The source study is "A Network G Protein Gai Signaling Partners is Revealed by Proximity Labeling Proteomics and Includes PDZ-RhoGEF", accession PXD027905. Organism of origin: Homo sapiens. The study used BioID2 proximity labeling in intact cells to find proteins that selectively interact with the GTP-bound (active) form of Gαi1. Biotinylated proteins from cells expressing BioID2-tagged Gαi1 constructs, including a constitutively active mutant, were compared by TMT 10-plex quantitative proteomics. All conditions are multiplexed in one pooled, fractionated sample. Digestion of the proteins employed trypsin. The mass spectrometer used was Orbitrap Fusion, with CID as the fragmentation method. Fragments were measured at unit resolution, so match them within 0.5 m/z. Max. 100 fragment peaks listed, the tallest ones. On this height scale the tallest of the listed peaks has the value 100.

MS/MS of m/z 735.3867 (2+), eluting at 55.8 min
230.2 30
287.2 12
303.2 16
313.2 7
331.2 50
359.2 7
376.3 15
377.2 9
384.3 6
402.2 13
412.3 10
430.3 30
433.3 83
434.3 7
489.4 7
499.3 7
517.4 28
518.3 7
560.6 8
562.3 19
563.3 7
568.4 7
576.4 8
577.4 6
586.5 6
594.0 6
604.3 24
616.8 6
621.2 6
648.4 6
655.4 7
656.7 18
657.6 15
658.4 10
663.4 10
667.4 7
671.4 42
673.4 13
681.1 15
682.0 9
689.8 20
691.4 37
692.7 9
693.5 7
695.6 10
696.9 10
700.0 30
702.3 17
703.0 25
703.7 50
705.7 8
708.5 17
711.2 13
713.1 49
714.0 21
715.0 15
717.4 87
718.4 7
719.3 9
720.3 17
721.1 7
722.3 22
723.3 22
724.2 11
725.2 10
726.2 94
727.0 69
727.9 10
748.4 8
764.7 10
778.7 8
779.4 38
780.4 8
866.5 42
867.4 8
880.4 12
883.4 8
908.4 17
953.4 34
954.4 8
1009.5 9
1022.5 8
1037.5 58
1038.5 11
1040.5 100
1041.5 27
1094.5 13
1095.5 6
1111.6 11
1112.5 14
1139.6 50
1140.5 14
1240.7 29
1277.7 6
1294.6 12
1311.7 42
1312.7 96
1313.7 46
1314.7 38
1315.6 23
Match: [TMT6plex]-TVSSSGC[Carbamidomethyl]EGK[TMT6plex]
Confidence: very high
Elemental formula: C54[13C]8H106N14[15N]2O22S | Bond coverage: 9 of 9 | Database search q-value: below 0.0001 | From protein: Protein Shroom3 (SHROOM3, Q8TF72) | Protein positions: 1723-1732 | Organism: Homo sapiens
Marked peaks: y8 (1040.5) | p-18(2+) (726.2) | y2 (433.3) | b8 (1037.5) | y9 (1139.6) | b1 (331.2) | y6 (866.5) | y5 (779.4) | b5 (691.4) | y7 (953.4) | b2 (430.3) | b3 (517.4) | y8 isotope (1041.5) | b4 (604.3) | y4 (722.3) | y3 (562.3) | b7 (908.4) | a1 (303.2) | y1 (376.3) | y9 isotope (1140.5) | a2 (402.2) | b9 (1094.5) | b5-18 (673.4) | a7 (880.4) | b8 isotope (1038.5) | a5 (663.4) | b2-18 (412.3) | a8 (1009.5) | y8-18 (1022.5) | b6 (748.4) | a4 (576.4) | y7 isotope (954.4) | y5 isotope (780.4) | y6 isotope (867.4) | y1-17 (359.2) | y3 isotope (563.3) | b3 isotope (518.3) | y2 isotope (434.3) | b3-18 (499.3) | a3 (489.4) | b9 isotope (1095.5)